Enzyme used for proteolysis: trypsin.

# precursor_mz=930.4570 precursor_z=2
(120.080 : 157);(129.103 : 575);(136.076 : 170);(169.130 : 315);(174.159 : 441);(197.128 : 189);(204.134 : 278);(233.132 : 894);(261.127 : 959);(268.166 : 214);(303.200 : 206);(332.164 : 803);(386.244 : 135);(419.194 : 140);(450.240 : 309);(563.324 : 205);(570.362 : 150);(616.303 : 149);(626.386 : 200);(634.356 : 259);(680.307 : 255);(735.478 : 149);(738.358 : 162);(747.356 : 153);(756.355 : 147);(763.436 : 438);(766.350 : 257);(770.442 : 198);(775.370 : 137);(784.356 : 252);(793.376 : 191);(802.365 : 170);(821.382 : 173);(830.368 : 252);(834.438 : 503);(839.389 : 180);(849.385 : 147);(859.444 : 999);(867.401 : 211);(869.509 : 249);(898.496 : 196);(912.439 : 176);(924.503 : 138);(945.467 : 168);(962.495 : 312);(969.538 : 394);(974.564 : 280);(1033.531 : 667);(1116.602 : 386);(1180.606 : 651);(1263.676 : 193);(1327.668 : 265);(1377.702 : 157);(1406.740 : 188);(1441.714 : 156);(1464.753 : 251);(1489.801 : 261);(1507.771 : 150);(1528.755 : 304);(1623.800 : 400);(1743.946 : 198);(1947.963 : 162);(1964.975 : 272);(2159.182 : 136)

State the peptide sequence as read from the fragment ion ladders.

The precursor at m/z 930.4570 with charge 2+ has a neutral mass of 1858.899 Da.

y fragments, read from the C-terminus, starting with one water and one proton (19.018):
y2 204.134: +185.116 = a gap that may be G + K (this step gives no order)
y3 303.200: +99.066 = V
y4 450.240: +147.040 = M(+15.99)
y5 563.324: +113.084 = L/I
y6 634.356: +71.032 = A
y8 834.438: +200.082 = a gap that may be A + E (this step gives no order)
y9 962.495: +128.057 = Q
y10 1033.531: +71.036 = A
y11 1180.606: +147.075 = F
y12 1327.668: +147.062 = F
y13 1441.714: +114.046 = N
y14 1528.755: +87.041 = S
Step from the final y ion to the whole peptide (MH+): 331.15 = an unassigned stretch

b ladder from the N-terminus, baseline proton = 1.007:
b2 261.127: +260.120 = a gap that may be L/I + M(+15.99), or P + Y (this step gives no order)
b3 332.164: +71.037 = A
b4 419.194: +87.030 = S
b6 680.307: +261.113 = a gap that may be F + N (this step gives no order)

From these steps alone: (260.120 Da)ASNFFAQ(200.082 Da)ALM[Oxidation]V(185.116 Da). Each L may be isoleucine.

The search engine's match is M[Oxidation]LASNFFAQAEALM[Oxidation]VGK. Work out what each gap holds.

260.120 = M[Oxidation]L (calculated 260.119)
200.082 = AE (calculated 200.080)
185.116 = GK (calculated 185.116)
Total: 1858.896 Da calculated, 1858.899 Da from the precursor.

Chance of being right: 0.99
What each peak is: 204.134: y_2 | 303.200: y_3 | 450.240: y_4 | 563.324: y_5 | 634.356: y_6 | 834.438: y_8 | 962.495: y_9 | 1033.531: y_10 | 1180.606: y_11 | 1327.668: y_12 | 1441.714: y_13 | 1528.755: y_14 | 261.127: b_2 | 332.164: b_3 | 419.194: b_4 | 680.307: b_6 | 129.103: y_1-H2O | 570.362: y_6-CH4SO | 770.442: y_8-CH4SO | 898.496: y_9-CH4SO | 945.467: y_9-NH3 | 969.538: y_10-CH4SO | 1116.602: y_11-CH4SO | 1263.676: y_12-CH4SO | 1464.753: y_14-CH4SO | 756.355: y_14-NH3++ | 197.128: b_2-CH4SO | 268.166: b_3-CH4SO | 233.132: a_2 | 120.080: imm. F